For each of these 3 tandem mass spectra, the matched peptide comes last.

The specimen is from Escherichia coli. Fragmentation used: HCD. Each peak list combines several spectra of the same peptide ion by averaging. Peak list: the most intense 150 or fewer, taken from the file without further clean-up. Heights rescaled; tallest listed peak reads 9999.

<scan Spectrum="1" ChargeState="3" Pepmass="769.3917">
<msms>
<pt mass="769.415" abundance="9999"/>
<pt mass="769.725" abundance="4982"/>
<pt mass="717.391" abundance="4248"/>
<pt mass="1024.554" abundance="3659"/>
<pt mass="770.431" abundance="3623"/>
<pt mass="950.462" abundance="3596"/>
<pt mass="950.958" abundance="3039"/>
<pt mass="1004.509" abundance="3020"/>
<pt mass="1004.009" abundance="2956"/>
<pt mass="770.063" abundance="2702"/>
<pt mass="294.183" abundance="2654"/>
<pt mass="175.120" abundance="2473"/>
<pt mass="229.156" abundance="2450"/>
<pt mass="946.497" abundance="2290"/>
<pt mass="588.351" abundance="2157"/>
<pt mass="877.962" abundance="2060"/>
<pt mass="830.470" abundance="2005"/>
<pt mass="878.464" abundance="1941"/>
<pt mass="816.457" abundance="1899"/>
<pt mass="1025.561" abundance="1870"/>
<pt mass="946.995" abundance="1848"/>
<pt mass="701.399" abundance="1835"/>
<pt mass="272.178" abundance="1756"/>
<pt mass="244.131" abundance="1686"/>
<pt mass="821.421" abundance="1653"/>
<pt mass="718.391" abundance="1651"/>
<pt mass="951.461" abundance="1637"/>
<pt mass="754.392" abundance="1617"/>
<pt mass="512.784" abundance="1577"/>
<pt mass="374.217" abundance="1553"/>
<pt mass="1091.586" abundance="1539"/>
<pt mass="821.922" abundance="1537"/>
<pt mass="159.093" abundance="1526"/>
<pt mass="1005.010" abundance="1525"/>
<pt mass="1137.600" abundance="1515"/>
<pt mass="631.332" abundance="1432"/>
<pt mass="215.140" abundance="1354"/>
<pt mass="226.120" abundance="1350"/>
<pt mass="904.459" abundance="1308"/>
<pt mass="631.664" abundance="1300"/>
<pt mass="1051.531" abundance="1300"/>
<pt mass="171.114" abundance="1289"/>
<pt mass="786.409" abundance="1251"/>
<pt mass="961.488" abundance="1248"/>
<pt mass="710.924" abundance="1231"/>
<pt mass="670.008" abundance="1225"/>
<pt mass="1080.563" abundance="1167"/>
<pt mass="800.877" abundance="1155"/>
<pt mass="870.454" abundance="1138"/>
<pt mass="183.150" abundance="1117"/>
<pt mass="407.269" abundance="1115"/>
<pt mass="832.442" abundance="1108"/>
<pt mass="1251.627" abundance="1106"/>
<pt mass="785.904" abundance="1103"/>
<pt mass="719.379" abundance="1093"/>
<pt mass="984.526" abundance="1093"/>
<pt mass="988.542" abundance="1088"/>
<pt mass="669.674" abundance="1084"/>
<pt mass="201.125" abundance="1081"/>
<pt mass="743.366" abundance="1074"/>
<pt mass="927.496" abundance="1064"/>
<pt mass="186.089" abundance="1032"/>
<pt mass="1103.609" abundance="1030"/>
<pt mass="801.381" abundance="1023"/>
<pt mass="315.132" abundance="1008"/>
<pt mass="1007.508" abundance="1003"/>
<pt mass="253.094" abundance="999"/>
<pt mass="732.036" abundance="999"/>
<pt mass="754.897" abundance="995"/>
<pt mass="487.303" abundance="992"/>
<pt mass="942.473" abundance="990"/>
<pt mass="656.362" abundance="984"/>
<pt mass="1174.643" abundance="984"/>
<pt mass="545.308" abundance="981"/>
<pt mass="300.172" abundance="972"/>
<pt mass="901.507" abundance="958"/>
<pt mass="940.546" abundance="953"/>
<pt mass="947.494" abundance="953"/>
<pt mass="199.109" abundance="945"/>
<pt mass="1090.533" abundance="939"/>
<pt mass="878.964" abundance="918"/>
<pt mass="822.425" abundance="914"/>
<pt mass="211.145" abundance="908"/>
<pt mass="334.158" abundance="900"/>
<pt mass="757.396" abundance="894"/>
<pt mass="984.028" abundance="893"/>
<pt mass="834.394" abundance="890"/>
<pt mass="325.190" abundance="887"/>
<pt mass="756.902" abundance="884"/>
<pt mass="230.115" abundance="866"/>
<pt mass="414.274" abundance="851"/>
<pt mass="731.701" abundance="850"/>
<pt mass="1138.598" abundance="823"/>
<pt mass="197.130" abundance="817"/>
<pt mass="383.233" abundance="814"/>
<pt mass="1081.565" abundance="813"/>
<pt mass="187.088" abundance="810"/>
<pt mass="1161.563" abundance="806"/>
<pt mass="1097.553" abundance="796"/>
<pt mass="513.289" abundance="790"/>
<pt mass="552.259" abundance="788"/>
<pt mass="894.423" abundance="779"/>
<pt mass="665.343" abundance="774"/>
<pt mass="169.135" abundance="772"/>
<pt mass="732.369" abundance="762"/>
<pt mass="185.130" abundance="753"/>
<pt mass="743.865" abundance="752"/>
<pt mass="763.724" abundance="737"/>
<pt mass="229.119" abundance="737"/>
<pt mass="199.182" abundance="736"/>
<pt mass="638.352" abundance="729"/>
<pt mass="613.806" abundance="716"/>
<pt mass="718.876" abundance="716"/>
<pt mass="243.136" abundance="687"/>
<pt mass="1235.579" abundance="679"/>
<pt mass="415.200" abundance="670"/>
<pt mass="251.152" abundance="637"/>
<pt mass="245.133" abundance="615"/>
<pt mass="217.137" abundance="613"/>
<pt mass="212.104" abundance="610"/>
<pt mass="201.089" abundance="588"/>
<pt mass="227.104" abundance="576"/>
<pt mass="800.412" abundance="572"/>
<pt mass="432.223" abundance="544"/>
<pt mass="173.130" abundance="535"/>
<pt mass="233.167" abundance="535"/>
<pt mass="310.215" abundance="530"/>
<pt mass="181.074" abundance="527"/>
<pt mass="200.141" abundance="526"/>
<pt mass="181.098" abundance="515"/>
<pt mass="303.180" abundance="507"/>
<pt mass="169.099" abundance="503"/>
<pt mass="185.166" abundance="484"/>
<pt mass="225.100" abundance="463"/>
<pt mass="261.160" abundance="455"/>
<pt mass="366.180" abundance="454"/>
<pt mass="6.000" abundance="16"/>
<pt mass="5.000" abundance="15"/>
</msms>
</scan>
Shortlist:
* LWDHLEERFPLAYNDLFK (prob. 99%)
Mods: none; Taxon: Escherichia coli; Residues whose order the peaks leave open: E7-F9, P10-L11, Y13-D15, F17-K18
Peak labels: immonium W 159.09 | a2 272.18 | y2 294.18 | b2 300.17 | internal-DHL 366.18 | y3 407.27 | b3 415.20 | b4 552.26 | b9^2 613.81 | y15^3 631.33 | y15^3 13C 631.66 | b5 665.34 | y16^3 669.67 | y16^3 13C 670.01 | b11^2 718.88 | b11^2 13C 719.38 | y17^3 731.70 | y17^3 13C 732.04 | y17^3 13C2 732.37 | b12^2 754.39 | b12^2 13C 754.90 | y12^2 756.90 | y12^2 13C 757.40 | precursor-17^3 763.72 | y13^2 821.42 | y13^2 13C 821.92 | y13^2 13C2 822.43 | y14^2 877.96 | y14^2 13C 878.46 | y14^2 13C2 878.96 | y15^2 946.50 | y15^2 13C 947.00 | y15^2 13C2 947.49 | b15^2 950.46 | b15^2 13C 950.96 | b15^2 13C2 951.46 | y16^2 1004.01 | y16^2 13C 1004.51 | y16^2 13C2 1005.01

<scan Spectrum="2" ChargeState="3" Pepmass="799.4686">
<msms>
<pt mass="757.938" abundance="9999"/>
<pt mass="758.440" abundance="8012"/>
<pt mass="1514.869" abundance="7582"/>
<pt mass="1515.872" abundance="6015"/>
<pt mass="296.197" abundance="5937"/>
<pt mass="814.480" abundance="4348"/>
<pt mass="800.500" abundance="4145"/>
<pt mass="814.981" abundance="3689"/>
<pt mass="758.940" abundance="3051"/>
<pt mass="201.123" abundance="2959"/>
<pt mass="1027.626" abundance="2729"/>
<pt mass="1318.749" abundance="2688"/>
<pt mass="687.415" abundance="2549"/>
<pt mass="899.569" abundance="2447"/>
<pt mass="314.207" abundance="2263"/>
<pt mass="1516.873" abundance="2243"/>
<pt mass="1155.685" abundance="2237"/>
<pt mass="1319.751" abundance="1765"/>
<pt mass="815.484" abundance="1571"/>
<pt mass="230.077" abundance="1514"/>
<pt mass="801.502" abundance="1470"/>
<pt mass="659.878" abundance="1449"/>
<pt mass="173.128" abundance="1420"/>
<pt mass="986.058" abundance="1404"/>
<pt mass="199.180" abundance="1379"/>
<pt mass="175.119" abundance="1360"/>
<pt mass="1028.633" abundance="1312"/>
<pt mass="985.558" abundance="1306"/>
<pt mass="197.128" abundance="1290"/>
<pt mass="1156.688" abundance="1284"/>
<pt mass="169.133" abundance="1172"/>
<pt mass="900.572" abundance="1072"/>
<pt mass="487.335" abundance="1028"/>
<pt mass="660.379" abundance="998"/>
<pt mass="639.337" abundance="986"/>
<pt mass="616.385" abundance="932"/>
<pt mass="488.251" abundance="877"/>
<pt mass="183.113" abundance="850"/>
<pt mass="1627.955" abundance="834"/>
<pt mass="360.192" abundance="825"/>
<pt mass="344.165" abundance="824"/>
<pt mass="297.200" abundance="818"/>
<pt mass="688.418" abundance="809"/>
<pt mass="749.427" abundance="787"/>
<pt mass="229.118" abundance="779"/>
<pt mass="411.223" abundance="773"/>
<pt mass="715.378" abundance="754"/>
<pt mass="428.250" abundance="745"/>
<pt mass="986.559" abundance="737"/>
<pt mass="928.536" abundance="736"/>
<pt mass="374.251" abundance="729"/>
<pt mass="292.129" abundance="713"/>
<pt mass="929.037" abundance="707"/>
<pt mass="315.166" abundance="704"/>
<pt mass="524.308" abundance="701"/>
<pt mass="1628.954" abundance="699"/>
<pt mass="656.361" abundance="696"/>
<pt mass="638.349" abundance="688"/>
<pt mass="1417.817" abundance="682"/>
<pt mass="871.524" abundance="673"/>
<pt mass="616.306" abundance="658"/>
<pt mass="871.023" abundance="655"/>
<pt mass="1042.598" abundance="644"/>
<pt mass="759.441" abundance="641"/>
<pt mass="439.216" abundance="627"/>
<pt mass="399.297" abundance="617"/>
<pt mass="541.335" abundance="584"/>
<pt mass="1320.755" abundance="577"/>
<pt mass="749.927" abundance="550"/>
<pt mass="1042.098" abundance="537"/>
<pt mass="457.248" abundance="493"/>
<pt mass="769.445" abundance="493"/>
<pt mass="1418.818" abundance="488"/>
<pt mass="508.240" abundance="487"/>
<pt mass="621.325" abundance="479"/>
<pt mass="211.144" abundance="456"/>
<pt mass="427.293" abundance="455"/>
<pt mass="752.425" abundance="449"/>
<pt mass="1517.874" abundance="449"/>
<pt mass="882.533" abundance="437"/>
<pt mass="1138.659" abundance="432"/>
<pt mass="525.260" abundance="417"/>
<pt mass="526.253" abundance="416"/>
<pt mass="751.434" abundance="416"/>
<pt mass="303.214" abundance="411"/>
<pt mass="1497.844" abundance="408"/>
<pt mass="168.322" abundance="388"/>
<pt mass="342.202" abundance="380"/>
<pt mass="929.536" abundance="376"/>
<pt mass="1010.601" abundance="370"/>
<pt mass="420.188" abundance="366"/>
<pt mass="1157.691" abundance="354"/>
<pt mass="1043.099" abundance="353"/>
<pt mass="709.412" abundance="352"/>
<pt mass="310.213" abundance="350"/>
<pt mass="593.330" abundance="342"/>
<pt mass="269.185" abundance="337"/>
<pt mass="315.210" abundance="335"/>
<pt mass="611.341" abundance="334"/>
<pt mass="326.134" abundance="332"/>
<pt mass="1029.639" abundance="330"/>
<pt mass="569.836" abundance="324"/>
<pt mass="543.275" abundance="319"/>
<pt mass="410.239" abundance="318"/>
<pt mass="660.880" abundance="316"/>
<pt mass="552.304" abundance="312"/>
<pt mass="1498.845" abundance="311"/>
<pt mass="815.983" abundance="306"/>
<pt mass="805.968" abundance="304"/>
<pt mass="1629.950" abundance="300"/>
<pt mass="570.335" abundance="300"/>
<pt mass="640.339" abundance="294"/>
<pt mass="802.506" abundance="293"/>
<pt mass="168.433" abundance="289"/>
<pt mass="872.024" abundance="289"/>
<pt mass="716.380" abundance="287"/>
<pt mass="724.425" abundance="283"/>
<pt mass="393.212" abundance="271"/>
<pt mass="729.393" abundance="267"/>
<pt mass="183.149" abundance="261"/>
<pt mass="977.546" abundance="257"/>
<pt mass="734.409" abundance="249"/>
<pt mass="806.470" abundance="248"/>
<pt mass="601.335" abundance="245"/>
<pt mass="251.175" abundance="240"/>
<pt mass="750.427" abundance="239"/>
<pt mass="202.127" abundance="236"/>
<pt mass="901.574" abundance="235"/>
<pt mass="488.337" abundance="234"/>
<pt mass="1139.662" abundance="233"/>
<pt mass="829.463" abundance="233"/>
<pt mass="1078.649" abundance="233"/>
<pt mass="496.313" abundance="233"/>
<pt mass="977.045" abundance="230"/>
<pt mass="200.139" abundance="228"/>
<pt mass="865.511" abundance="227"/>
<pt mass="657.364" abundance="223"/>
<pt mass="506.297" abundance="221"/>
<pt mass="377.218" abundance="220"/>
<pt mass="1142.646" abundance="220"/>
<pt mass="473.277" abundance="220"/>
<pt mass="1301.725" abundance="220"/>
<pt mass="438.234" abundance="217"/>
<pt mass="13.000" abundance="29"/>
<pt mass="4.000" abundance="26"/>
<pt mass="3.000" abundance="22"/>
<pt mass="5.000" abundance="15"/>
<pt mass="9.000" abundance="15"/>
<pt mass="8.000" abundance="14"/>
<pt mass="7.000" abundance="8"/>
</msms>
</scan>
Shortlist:
* LSLLNDILPVYQQVLAELAKR (prob. 99%)
Mods: none; Taxon: Escherichia coli; Residues whose order the peaks leave open: L1-S2, V14-L15, A16-E17
Peak labels: internal-PV-28 169.13 | a2 173.13 | y1 175.12 | b2-18 183.11 | internal-LP-28 183.15 | internal-PV 197.13 | internal-AK 200.14 | b2 201.12 | b2 13C 202.13 | internal-LP 211.14 | internal-DI 229.12 | internal-ND 230.08 | internal-YQ 292.13 | b3-18 296.20 | b3-18 13C 297.20 | y2 303.21 | internal-LPV 310.21 | b3 314.21 | b3 13C 315.21 | internal-DIL 342.20 | internal-PVY 360.19 | y3 374.25 | a4 399.30 | internal-YQQ 420.19 | b4 427.29 | internal-SLLN 428.25 | internal-LPVY 473.28 | y4 487.34 | internal-PVYQ 488.25 | y4 13C 488.34 | b5-17 524.31 | b5 541.34 | y10-17^2 569.84 | y10-17^2 13C 570.34 | internal-PVYQQ 616.31 | b6-18 638.35 | b6-17 639.34 | b6-17 13C 640.34 | b6 656.36 | b6 13C 657.36 | y11^2 659.88 | y11^2 13C 660.38 | y11^2 13C2 660.88 | y6 687.42 | y6 13C 688.42 | y12^2 709.41 | internal-PVYQQV 715.38 | internal-PVYQQV 13C 716.38 | y13-17^2 749.43 | y13-17^2 13C 749.93 | y13-17^2 13C2 750.43 | b7-18 751.43 | b7-17 752.43 | y13^2 757.94 | y13^2 13C 758.44 | y13^2 13C2 758.94 | y13^2 13C3 759.44 | b7 769.45 | y14-17^2 805.97 | y14-17^2 13C 806.47 | y14^2 814.48 | y14^2 13C 814.98 | y14^2 13C2 815.48 | y14^2 13C3 815.98 | b8-17 865.51 | y15^2 871.02 | y15^2 13C 871.52 | y15^2 13C2 872.02 | b8 882.53 | y8 899.57 | y8 13C 900.57 | y8 13C2 901.57 | y16^2 928.54 | y16^2 13C 929.04 | y16^2 13C2 929.54 | y17-17^2 977.05 | y17-17^2 13C 977.55 | y17^2 985.56 | y17^2 13C 986.06 | y17^2 13C2 986.56 | y9-17 1010.60 | y9 1027.63 | y9 13C 1028.63 | y9 13C2 1029.64 | y18^2 1042.10 | y18^2 13C 1042.60 | y18^2 13C2 1043.10 | b10 1078.65 | y10-17 1138.66 | y10-17 13C 1139.66 | y10 1155.69 | y10 13C 1156.69 | y10 13C2 1157.69 | y11-17 1301.73 | y11 1318.75 | y11 13C 1319.75 | y11 13C2 1320.76 | y12 1417.82 | y12 13C 1418.82 | b13 1497.84 | b13 13C 1498.85 | y13 1514.87 | y13 13C 1515.87 | y13 13C2 1516.87 | y13 13C3 1517.87 | y14 1627.96 | y14 13C 1628.95 | y14 13C2 1629.95

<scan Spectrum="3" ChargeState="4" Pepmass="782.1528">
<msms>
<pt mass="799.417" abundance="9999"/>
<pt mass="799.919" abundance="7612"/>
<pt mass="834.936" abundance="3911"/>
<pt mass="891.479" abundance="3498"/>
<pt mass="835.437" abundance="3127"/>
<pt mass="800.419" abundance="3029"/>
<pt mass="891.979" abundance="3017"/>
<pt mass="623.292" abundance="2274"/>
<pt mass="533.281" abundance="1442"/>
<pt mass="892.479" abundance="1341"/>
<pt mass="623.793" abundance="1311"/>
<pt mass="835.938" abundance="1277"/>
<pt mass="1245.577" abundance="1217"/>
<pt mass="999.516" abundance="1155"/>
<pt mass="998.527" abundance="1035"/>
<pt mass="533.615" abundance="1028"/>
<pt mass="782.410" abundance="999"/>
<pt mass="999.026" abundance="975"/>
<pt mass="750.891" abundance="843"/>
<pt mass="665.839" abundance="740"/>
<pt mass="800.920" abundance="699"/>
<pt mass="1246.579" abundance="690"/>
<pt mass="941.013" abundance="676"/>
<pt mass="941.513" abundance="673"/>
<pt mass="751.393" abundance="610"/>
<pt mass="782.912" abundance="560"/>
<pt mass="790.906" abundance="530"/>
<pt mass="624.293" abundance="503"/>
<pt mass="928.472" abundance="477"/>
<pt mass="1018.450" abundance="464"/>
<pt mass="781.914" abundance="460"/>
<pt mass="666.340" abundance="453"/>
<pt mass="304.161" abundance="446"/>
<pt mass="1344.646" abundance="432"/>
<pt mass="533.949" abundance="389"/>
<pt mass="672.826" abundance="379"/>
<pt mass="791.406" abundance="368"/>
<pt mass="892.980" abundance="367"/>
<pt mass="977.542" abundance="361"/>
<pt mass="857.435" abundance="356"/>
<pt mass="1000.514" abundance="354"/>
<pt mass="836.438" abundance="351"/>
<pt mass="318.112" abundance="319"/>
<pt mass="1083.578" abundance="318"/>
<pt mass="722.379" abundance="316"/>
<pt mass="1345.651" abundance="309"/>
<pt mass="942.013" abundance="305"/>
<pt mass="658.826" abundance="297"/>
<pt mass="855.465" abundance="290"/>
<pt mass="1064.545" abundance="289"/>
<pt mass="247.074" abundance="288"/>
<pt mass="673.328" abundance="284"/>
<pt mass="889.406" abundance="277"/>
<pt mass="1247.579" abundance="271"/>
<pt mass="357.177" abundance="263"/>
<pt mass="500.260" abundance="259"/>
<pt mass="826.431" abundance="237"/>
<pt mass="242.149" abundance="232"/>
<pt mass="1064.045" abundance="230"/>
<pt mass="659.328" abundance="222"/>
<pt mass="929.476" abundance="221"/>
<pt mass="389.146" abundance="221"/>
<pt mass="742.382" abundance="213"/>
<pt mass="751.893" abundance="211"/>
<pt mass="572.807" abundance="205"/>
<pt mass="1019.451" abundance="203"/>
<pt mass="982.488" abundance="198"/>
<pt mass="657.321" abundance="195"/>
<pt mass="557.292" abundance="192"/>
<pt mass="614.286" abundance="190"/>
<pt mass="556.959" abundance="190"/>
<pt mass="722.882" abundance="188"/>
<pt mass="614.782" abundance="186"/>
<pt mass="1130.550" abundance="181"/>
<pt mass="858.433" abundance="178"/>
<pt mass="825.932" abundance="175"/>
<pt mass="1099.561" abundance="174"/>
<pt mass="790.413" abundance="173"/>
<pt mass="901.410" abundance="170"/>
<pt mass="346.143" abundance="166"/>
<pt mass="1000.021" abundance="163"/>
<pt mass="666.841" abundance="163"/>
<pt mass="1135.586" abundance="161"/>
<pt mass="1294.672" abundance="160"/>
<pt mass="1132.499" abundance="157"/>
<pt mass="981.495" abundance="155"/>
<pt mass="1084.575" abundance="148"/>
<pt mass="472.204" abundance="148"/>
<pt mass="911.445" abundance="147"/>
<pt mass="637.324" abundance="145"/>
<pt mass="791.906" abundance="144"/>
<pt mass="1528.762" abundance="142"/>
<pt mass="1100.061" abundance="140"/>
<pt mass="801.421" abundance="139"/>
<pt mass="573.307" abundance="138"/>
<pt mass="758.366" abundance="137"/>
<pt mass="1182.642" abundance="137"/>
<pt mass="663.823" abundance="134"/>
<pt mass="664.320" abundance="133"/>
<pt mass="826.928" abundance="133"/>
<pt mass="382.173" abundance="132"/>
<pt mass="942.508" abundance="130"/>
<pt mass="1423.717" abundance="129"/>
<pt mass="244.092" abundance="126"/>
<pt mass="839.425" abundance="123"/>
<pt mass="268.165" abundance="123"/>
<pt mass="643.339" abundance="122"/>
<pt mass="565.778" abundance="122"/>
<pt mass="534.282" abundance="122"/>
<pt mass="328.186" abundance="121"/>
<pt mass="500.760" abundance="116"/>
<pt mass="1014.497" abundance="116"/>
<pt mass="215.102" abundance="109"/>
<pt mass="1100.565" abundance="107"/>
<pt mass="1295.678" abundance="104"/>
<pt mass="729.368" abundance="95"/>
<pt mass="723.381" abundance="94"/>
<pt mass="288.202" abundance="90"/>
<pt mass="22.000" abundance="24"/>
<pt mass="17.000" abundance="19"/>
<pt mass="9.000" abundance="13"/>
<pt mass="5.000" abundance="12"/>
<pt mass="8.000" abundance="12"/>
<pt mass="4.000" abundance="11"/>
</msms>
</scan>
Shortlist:
* LNEDGKTVAAMDVLAPGIGEIIGGSQREER (prob. 99%)
Mods: none; Taxon: Escherichia coli; Residues whose order the peaks leave open: L1-E3, G5-K6, I21-E28, E29-R30
Peak labels: internal-DV 215.10 | internal-VAA 242.15 | internal-NE 244.09 | internal-MD 247.07 | internal-PGI 268.17 | y2 304.16 | internal-AMD 318.11 | internal-DVL 328.19 | internal-MDV 346.14 | b3 357.18 | internal-AAMD 389.15 | b4 472.20 | b10^2 500.26 | b10^2 13C 500.76 | y15^3 533.28 | y15^3 13C 533.62 | y15^3 13C2 533.95 | y15^3 13C3 534.28 | y16^3 556.96 | y16^3 13C 557.29 | b11^2 565.78 | y10^2 572.81 | y10^2 13C 573.31 | b12-18^2 614.29 | b12-18^2 13C 614.78 | b12^2 623.29 | b12^2 13C 623.79 | b12^2 13C2 624.29 | y11^2 637.32 | b6 657.32 | b13-18^2 663.82 | b13-18^2 13C 664.32 | y12^2 665.84 | y12^2 13C 666.34 | y12^2 13C2 666.84 | b13^2 672.83 | b13^2 13C 673.33 | y13^2 722.38 | y13^2 13C 722.88 | y13^2 13C2 723.38 | b14^2 729.37 | y14-17^2 742.38 | y14^2 750.89 | y14^2 13C 751.39 | y14^2 13C2 751.89 | b7 758.37 | y15-18^2 790.41 | y15-17^2 790.91 | y15-17^2 13C 791.41 | y15-17^2 13C2 791.91 | y15^2 799.42 | y15^2 13C 799.92 | y15^2 13C2 800.42 | y15^2 13C3 800.92 | y16-18^2 825.93 | y16-18^2 13C 826.43 | y16-18^2 13C2 826.93 | y16^2 834.94 | y16^2 13C 835.44 | y16^2 13C2 835.94 | y16^2 13C3 836.44 | b8-18 839.43 | b8 857.44 | b8 13C 858.43 | y17^2 891.48 | y17^2 13C 891.98 | y17^2 13C2 892.48 | y17^2 13C3 892.98 | y8-17 901.41 | b9-17 911.45 | b9 928.47 | b9 13C 929.48 | y18^2 941.01 | y18^2 13C 941.51 | y18^2 13C2 942.01 | y18^2 13C3 942.51 | b10-18 981.50 | b10-17 982.49 | y19^2 998.53 | y19^2 13C 999.03 | y19^2 13C2 999.52 | y19^2 13C3 1000.02 | y9-17 1014.50 | y20^2 1064.05 | y20^2 13C 1064.55 | y21^2 1099.56 | y21^2 13C 1100.06 | y21^2 13C2 1100.57 | b11 1130.55 | b12 1245.58 | b12 13C 1246.58 | b12 13C2 1247.58 | b13 1344.65 | b13 13C 1345.65 | b15 1528.76